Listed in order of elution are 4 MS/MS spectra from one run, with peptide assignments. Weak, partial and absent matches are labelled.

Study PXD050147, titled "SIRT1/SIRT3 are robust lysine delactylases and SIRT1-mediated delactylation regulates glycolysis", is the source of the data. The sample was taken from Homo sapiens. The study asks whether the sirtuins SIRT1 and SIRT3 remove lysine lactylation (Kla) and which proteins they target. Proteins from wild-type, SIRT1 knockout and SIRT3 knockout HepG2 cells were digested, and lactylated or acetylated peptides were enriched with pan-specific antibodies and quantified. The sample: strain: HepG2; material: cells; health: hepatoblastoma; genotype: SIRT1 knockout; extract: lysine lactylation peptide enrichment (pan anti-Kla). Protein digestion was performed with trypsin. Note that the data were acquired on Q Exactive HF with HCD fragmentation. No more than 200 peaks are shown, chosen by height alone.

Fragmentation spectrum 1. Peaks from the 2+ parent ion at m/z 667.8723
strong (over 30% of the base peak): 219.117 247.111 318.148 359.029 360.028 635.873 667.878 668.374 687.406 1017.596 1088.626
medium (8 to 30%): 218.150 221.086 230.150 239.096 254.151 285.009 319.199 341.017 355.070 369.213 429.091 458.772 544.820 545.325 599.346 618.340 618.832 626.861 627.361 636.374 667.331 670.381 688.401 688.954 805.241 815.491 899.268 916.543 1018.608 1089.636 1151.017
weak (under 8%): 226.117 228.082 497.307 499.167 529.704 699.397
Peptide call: M(ox)VATTKPK(lac)ATAK [70%]
Ion assignments: 687.406 -> y6, 219.117 -> a2, 247.111 -> b2, 635.873 -> parent-CH4SO++, 1088.626 -> y10, 1017.596 -> y9, 318.148 -> b3, 916.543 -> y8, 544.820 -> y10++, 636.374 -> parent-CH4SO++ isotope, 815.491 -> y7, 254.151 -> b3-CH4SO, 319.199 -> y3, 369.213 -> int(PK(lac)A), 1089.636 -> y10 isotope, 545.325 -> y10++ isotope, 218.150 -> y2, 230.150 -> int(TK), 458.772 -> y8++, 670.381 -> y6-NH3, 497.307 -> int(KPK(lac)A)

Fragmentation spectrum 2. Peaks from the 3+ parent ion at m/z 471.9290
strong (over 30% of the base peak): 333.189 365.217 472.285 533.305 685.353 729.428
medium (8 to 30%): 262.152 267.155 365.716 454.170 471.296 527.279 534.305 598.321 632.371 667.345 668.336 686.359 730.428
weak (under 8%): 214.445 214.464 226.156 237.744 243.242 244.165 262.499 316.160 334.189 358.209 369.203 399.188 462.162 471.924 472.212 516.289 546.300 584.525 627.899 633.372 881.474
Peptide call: KPTAEASPVK(lac)ASR [90%]
Ion assignments: 533.305 -> y4, 333.189 -> y3, 685.353 -> b7, 729.428 -> y6, 365.217 -> y6++, 632.371 -> y5, 598.321 -> b6, 667.345 -> b7-H2O, 534.305 -> y4 isotope, 527.279 -> b5, 365.716 -> y6++ isotope, 686.359 -> b7 isotope, 262.152 -> y2, 730.428 -> y6 isotope, 267.155 -> y4++, 633.372 -> y5 isotope, 399.188 -> int(PTAE), 881.474 -> b9, 226.156 -> b2, 316.160 -> y3-NH3

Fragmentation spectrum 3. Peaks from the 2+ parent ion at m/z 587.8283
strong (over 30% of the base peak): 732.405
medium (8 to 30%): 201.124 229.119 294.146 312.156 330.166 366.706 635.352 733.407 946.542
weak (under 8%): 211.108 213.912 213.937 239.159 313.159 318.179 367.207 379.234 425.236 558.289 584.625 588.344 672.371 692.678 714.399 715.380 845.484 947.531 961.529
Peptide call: EVTIPPK(lac)YR [75%]
Ion assignments: 732.405 -> y5, 312.156 -> b3-H2O, 733.407 -> y5 isotope, 366.706 -> y5++, 201.124 -> a2, 946.542 -> y7, 229.119 -> b2, 330.166 -> b3, 635.352 -> y4, 211.108 -> b2-H2O, 715.380 -> y5-NH3, 845.484 -> y6, 367.207 -> y5++ isotope, 558.289 -> int(PPK(lac)Y), 318.179 -> y4++, 425.236 -> b4-H2O, 313.159 -> b3-H2O isotope

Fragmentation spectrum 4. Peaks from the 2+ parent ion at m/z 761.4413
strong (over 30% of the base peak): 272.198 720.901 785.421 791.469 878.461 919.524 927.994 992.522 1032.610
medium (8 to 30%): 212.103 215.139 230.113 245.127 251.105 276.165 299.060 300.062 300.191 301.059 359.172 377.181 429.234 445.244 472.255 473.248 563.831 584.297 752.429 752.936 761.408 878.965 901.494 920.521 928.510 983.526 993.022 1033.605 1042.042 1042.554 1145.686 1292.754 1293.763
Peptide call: QTFLLQTTK(lac)LTR [70%]
Ion assignments: 919.524 -> y7, 1032.610 -> y8, 791.469 -> y6, 230.113 -> b2, 1145.686 -> y9, 1292.754 -> y10, 377.181 -> b3, 1293.763 -> y10 isotope, 752.429 -> parent-H2O++, 472.255 -> b4-H2O, 212.103 -> b2-H2O, 920.521 -> y7 isotope, 359.172 -> b3-H2O, 1033.605 -> y8 isotope, 752.936 -> parent-H2O++ isotope, 276.165 -> y2